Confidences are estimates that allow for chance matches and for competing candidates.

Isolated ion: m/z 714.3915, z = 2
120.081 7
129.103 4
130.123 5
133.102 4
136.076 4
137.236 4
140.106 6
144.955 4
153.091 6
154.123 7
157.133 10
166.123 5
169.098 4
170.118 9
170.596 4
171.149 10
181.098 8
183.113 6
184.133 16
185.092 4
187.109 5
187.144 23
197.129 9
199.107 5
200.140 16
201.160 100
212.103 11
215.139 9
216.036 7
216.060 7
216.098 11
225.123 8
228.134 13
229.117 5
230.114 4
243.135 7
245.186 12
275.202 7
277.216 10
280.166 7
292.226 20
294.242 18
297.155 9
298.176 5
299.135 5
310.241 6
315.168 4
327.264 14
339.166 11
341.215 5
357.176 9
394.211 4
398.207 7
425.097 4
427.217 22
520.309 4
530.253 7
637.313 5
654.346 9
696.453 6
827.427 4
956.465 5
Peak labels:
169.10	b2-H2O
187.11	b2
245.19	y2
297.16	b3-H2O
315.17	b3
398.21	b4-H2O
530.25	b5
827.43	b8
956.47	b9
Proposed sequence: VSQTNPTVELNLL - 85%
Molecular formula: C62H106N16O22
Monoisotopic mass: 1426.7668 Da
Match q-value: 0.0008
Measured neutral mass: 1426.768 Da
Peptide ends: one end was not made by the enzyme
Stretches of unproven order: V1-S2, T4-N5, P6-V8, L10-N11

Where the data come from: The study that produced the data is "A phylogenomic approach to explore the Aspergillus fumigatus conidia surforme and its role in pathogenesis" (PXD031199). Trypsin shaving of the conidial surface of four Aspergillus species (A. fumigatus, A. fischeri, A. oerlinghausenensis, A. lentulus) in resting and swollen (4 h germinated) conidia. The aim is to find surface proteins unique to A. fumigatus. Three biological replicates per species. Sample details: material: conidial surface peptides (trypsin shaving); medium: potato dextrose agar. Protein cleavage by trypsin. For these measurements the instrument was Q Exactive HF.